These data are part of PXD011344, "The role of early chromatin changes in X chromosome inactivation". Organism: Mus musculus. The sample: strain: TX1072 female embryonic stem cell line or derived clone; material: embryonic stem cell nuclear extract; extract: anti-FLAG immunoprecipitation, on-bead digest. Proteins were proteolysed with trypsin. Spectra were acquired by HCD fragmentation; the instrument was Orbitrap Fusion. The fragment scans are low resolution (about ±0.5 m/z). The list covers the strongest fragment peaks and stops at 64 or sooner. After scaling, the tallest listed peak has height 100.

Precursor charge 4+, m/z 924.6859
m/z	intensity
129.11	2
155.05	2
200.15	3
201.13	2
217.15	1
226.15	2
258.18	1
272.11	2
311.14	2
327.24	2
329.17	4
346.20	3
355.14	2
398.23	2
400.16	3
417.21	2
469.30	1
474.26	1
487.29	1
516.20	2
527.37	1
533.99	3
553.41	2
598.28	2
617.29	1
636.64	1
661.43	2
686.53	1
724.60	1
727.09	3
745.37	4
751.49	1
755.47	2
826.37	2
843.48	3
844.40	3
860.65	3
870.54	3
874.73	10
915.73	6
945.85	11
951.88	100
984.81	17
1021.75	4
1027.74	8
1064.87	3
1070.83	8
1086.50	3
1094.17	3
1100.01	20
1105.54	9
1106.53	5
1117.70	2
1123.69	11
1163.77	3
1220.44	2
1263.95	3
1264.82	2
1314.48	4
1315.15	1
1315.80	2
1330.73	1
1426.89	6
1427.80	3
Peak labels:
| m/z | ion |
|---|---|
| 951.88 | y26+++ |
| 1100.01 | y30+++ |
| 984.81 | y27+++ |
| 945.85 | y26-H2O+++ or y26-NH3+++ |
| 1123.69 | y31+++ |
| 1105.54 | y9 |
| 1027.74 | y28+++ |
| 1070.83 | y29+++ |
| 1426.89 | y26++ |
| 1106.53 | y9 isotope |
| 329.17 | b4 |
| 745.37 | b8 |
| 200.15 | b3 |
| 844.40 | b9 |
| 400.16 | b5 |
| 826.37 | b9-H2O |
| 129.11 | b2 |
| 226.15 | y3++ |
| 487.29 | b6 |
Peptide matches: {"AGAEASEEVPQTSLSSARPGTPSDHQPQEATQFER": "fairly high"}
PTMs: none | Formula: C153H239N47O60 | Monoisotopic mass: 3694.7095 Da | Error: +1.3 ppm | Backbone bonds with an ion: 10 of 34